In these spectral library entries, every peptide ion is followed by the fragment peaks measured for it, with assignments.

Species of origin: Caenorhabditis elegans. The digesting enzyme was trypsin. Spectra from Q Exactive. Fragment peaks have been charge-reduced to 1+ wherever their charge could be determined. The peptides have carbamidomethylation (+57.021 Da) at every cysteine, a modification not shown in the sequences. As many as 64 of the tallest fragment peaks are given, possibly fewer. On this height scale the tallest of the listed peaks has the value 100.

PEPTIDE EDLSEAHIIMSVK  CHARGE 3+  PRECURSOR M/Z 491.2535
147.113,56 "y1"; 158.819,5
175.071,16; 175.119,9
181.060,6; 186.124,10
199.071,19; 199.180,7
201.124,28 "internal LS"; 204.134,60
211.948,5; 217.082,11 "a2"
227.065,15 "b2-H2O"; 248.040,5
276.155,6; 315.166,6
333.215,7 "y3"; 335.152,41
379.771,5; 389.239,10
425.176,15 "internal SEAH"; 446.260,12
449.760,20 "y8^2"; 502.322,6
519.277,10; 550.221,6
559.343,6; 576.298,19
577.337,12 "y5"; 614.843,9
615.405,6; 651.341,9
663.329,70 "b12^2"; 669.298,14
690.426,12 "y6"; 697.292,52
782.384,6; 810.371,6
827.479,56 "y7"; 991.700,10
1114.592,100 "y10"
Confidence in the match: almost certain

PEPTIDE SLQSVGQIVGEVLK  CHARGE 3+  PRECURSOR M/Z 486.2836
147.112,13 "y1"; 157.097,5 "internal VG"
159.112,12 "internal SV-CO"; 169.060,3 "internal GE-H2O"
173.128,68 "a2"; 181.158,4
185.165,8 "internal IV-CO"; 186.087,15 "internal GQ"
187.071,7 "internal GE"; 187.107,7 "internal SV"
197.129,5; 198.087,9 "internal QS-H2O"
201.123,18 "b2"; 213.160,5 "internal IV"
216.098,6 "internal QS"; 229.119,3 "internal EV"
242.149,3 "internal LQ"; 242.186,4 "y2-H2O"
254.149,7; 258.144,4
260.196,27 "y2"; 280.129,3
285.155,5 "internal VGQ"; 286.139,43 "internal VGE"
286.655,3; 297.155,5 "internal QSV-H2O"
298.138,2; 315.166,3 "internal QSV"
329.181,9 "b3"; 351.202,3
353.218,2; 355.161,3
357.213,5; 359.265,12 "y3"
369.214,5; 372.189,5 "internal QSVG"
385.207,10 "internal VGEV"; 398.201,11 "b4-H2O"
399.224,13 "internal IVGE"; 416.213,6 "b4"
470.294,5 "y4-H2O"; 479.260,3
480.250,3; 483.220,4
488.306,5 "y4"; 497.271,16 "b5-H2O"
498.286,9; 500.246,4
515.281,6 "b5"; 536.283,2
545.329,97 "y5"; 554.293,5 "b6-H2O"
572.303,4 "b6"; 589.327,4
644.397,100 "y6"; 665.328,3
682.349,7 "b7-H2O"; 700.360,8 "b7"
757.482,32 "y7"; 790.425,3
813.444,2 "b8"; 925.533,3 "y9-NH3"
942.561,12 "y9"; 1238.715,9 "y12-H2O"
Confidence in the match: almost certain

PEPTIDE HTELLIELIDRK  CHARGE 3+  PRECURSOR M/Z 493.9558
145.989,13; 147.113,29 "y1"
148.172,12; 175.117,16
181.061,21; 196.484,15
251.102,15; 251.149,32
260.199,14; 263.544,13
263.999,13; 303.213,16 "y2"
312.154,22; 324.047,14
344.181,14 "internal TEL"; 370.196,35
418.239,18 "y3"; 481.240,100 "b4"
531.326,29 "y4"; 594.324,94 "b5"
636.742,16; 644.410,31 "y5"
707.412,23 "b6"; 773.454,83 "y6"
992.914,15; 1021.507,16
1115.576,15
Confidence in the match: almost certain

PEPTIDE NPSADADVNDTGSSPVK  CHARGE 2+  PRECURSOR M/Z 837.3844
147.113,23 "y1"; 157.097,4 "internal PS-CO"
159.076,20 "internal SA"; 167.081,7 "internal PS-H2O"
184.108,18 "a2"; 185.092,11 "internal PS"
187.072,7 "internal AD"; 195.076,32 "b2-NH3"
212.103,66 "b2"; 238.118,9
240.098,4; 240.135,10
256.092,7 "internal SAD-H2O"; 263.114,13
264.097,24; 265.081,16
274.103,10 "internal SAD"; 281.124,35 "b3-H2O"
282.107,23 "b3-NH3"; 299.134,12 "b3"
302.098,15 "internal DAD"; 334.150,18
335.136,8; 343.234,40 "y3"
347.194,5; 352.161,24 "b4-H2O"
353.145,12 "b4-NH3"; 371.155,21 "internal PSAD"
409.134,16; 430.265,18 "y4"
451.147,7; 460.166,6
468.171,15 "b5-NH3"; 480.170,5
485.197,17 "b5"; 539.210,14 "b6-NH3"
556.236,6 "b6"; 557.226,12
574.320,18 "y6"; 595.198,5
654.237,7 "b7-NH3"; 671.259,13 "b7"
675.367,43 "y7"; 759.300,4
790.396,28 "y8"; 828.378,10 "parent-H2O^2"
887.404,6 "y9-NH3"; 904.436,85 "y9"
976.435,6; 1003.501,68 "y10"
1105.484,55; 1118.533,74 "y11"
1189.569,63 "y12"; 1286.587,11 "y13-H2O"
1304.599,100 "y13"; 1375.633,81 "y14"
1462.659,46 "y15"; 1541.699,5 "y16-H2O"
1559.719,47 "y16"; 1607.717,7
1638.719,12; 1822.808,14
2137.912,14; 2252.943,14
Confidence in the match: almost certain

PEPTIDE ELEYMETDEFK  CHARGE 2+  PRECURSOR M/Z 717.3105
141.065,3; 152.057,75
153.040,3; 161.092,3
169.097,14; 171.077,8
171.628,3; 174.160,5
182.426,3; 196.327,3
197.128,45; 215.139,100 "a2"
217.133,3; 225.124,33 "b2-H2O"
229.118,5; 243.133,28 "b2"
245.077,3 "internal DE"; 245.129,3
248.078,3; 261.091,5 "internal ME"
265.120,4 "internal EY-CO"; 274.122,5
282.183,5; 293.114,8 "internal EY"
294.181,24 "y2"; 332.161,6
341.193,9; 354.165,29 "b3-H2O"
362.140,3 "internal MET"; 372.179,7 "b3"
405.216,3 "y3-H2O"; 414.721,9
423.727,44; 471.223,5
489.234,3; 506.259,4
517.231,9 "b4-H2O"; 535.252,3
538.257,6; 553.273,35
639.298,35 "y5"; 665.275,3
673.312,5; 686.329,5
749.391,17; 768.337,47 "y6"
769.354,6; 846.447,61
899.382,83 "y7"; 938.464,6
1030.495,4; 1050.507,35
1062.454,65 "y8"; 1191.485,47 "y9"
1253.666,4; 1490.704,52
1589.757,7; 1671.033,4
1760.688,4
Confidence in the match: almost certain

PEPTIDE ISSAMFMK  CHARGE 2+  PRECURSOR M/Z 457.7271
145.061,6; 147.112,42 "y1"
149.074,18; 152.243,6
157.133,57; 158.091,6
158.976,6; 169.134,12
173.056,15; 173.092,19
173.128,47 "a2"; 175.119,33
185.128,7; 197.129,15
199.180,7; 201.087,19
201.123,41 "b2"; 214.155,11
215.139,9; 228.097,6
233.165,12; 248.161,12
260.106,40; 278.153,39 "y2"
288.083,31; 290.114,8
322.188,79; 325.212,40
359.178,6; 377.147,12 "internal SSAM"
385.244,7; 425.215,10 "y3"
515.330,53; 552.239,15
556.264,9 "y4"; 636.164,12
665.321,8; 714.334,35 "y6"
717.343,28; 731.466,26
801.363,100 "y7"; 830.427,7
853.484,36
Confidence in the match: almost certain